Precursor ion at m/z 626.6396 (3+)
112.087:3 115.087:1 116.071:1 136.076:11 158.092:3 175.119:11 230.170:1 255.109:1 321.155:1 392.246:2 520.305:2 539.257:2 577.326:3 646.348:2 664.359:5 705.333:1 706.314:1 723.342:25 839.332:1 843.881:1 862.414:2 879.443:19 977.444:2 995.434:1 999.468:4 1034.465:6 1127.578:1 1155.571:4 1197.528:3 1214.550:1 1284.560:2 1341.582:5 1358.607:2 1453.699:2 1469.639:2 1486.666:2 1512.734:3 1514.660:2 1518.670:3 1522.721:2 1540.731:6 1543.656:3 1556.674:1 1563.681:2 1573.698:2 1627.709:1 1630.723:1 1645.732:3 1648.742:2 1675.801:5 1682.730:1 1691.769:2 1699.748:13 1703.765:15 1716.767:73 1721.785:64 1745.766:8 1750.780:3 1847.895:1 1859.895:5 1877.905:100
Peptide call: [+304.2071]-SQGSYGDRPSGGSYR
How sure: 99%
Other contenders: none close
PTMs: a TMTpro tag on the N-terminus
Chemical formula: C72[13C]7H121N23[15N]2O28
Monoisotopic mass: 1876.8988 Da
Precursor mass error: -1.0 ppm
Cleavages seen: 10 of 14
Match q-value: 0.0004
Protein match: Cold-inducible RNA-binding protein isoform X1 (CIRBP, A0A9F2WKY0)
Protein positions: 148-162
Organism: Python bivittatus
Order not fixed by the main ion series: Y5-D7, P9-S10
Peak labels:
112.087 3 immonium R-NH3
115.087 1 ?
116.071 1 ?
136.076 11 immonium Y
158.092 3 y1-NH3+
175.119 11 y1+
230.170 1 ?
255.109 1 ?
321.155 1 y2-NH3+
392.246 2 b1+
520.305 2 b2+
539.257 2 y5+
577.326 3 b3+
646.348 2 b4-H2O+
664.359 5 b4+
705.333 1 y7-H2O+
706.314 1 y7-NH3+
723.342 25 y7+
839.332 1 ?
843.881 1 b14-NH3++
862.414 2 y8-NH3+
879.443 19 y8+
977.444 2 y9-NH3+
995.434 1 ?
999.468 4 b7+
1034.465 6 y10-NH3+
1127.578 1 a8+
1155.571 4 b8+
1197.528 3 y11-NH3+
1214.550 1 y11+
1284.560 2 y12-NH3+
1341.582 5 y13-NH3+
1358.607 2 y13+
1453.699 2 b12+
1469.639 2 y14-NH3+
1486.666 2 y14+
1512.734 3 a13+
1514.660 2 ?
1518.670 3 ?
1522.721 2 b13-H2O+
1540.731 6 b13+
1543.656 3 ?
1556.674 1 ?
1563.681 2 ?
1573.698 2 ?
1627.709 1 ?
1630.723 1 ?
1645.732 3 ?
1648.742 2 ?
1675.801 5 ?
1682.730 1 ?
1691.769 2 ?
1699.748 13 ?
1703.765 15 ?
1716.767 73 ?
1721.785 64 ?
1745.766 8 ?
1750.780 3 ?
1847.895 1 ?
1859.895 5 ?
1877.905 100 prec+

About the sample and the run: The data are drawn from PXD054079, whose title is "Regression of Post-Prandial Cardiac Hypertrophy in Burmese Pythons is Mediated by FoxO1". The material is from Python bivittatus. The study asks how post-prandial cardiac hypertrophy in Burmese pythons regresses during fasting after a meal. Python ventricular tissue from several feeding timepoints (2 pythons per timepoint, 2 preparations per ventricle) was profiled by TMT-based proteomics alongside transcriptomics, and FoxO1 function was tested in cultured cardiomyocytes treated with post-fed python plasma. Recorded for this sample: material: heart ventricle tissue; mixed: pooled feeding timepoints (TMT multiplex). Proteins were digested with trypsin. Instrument used: Q Exactive HF-X. Charge deconvolution was applied to those fragments whose charge was readable.